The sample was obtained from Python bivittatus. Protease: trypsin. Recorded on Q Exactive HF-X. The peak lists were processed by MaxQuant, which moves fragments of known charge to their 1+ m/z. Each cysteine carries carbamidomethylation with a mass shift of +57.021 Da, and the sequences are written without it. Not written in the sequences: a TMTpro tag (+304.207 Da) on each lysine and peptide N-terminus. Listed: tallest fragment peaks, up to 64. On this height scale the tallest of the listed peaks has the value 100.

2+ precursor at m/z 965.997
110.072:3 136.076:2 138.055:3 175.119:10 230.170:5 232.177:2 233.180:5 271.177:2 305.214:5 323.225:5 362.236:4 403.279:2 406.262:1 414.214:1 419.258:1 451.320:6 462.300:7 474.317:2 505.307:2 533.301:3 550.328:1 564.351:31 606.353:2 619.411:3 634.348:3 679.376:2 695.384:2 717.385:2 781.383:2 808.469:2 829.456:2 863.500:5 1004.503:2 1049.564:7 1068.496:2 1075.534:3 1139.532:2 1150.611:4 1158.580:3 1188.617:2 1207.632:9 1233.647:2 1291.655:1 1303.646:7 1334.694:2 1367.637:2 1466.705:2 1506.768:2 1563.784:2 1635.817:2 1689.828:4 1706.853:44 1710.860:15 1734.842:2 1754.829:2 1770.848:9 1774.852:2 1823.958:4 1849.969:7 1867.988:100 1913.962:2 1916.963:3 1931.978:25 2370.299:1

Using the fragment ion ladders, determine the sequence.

Precursor: m/z 965.997; charge: 2+; neutral mass: 1929.979 Da.

y fragments, read from the C-terminus, starting with one water and one proton (19.018):
y1 175.119: +156.101 = R
y? 564.351: +389.232 = a stretch that the mass alone does not identify
y? 679.376: +115.025 = D
y? 863.500: +184.124 = a gap (could be A + L/I, in either order)
y? 1049.564: +186.064 = a gap (could be W, or A + D, or E + G, in either order)
y? 1150.611: +101.047 = T
MH+ - last y ion: 780.38 = a stretch that the mass alone does not identify

b series, read from the N-terminus, starting from a proton (1.007):
b1 362.236: +361.229 = G with the terminal +304.21
b2 419.258: +57.022 = G
b3 533.301: +114.043 = N
b4 634.348: +101.047 = T
b5 781.383: +147.035 = M(+15.99)
b? 1068.496: +287.113 = a gap (could be T + W, in either order)
b? 1139.532: +71.036 = A
b? 1367.637: +228.105 = a gap (could be D + L/I, or E + V, or M + P, or N + N, in either order)

The complement of y 679.376 lies 113.09 from b 1139.532: L/I

Putting the steps together: GGNTM(ox)T(186.064 Da)ALD(389.232 Da)R. This is not a full sequence. Each L may be isoleucine.

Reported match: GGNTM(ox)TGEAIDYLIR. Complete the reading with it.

The gap of 186.064 is GE, calculated 186.064.
The gap of 389.232 is YLI, calculated 389.231.
The whole peptide comes to 1929.979 Da, against 1929.979 measured.

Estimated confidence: secure, 99%
Peak labels:
* 564.351 = y4
* 175.119 = y1
* 1303.646 = b11-CH4SO
* 1049.564 = y9
* 863.500 = y7
* 305.214 = tag ion
* 1150.611 = y10
* 362.236 = b1
* 634.348 = b4
* 1075.534 = b9-CH4SO
* 533.301 = b3
* 1068.496 = b8
* 1233.647 = y11-CH4SO
* 606.353 = a4
* 1139.532 = b9
* 1367.637 = b11
* 679.376 = y5
* 136.076 = immonium Y
* 271.177 = y2-NH3
* 1188.617 = b10-CH4SO
* 717.385 = b5-CH4SO
* 505.307 = a3
* 1004.503 = b8-CH4SO
* 1466.705 = b12-CH4SO
* 1334.694 = y12-CH4SO
* 781.383 = b5
* 419.258 = b2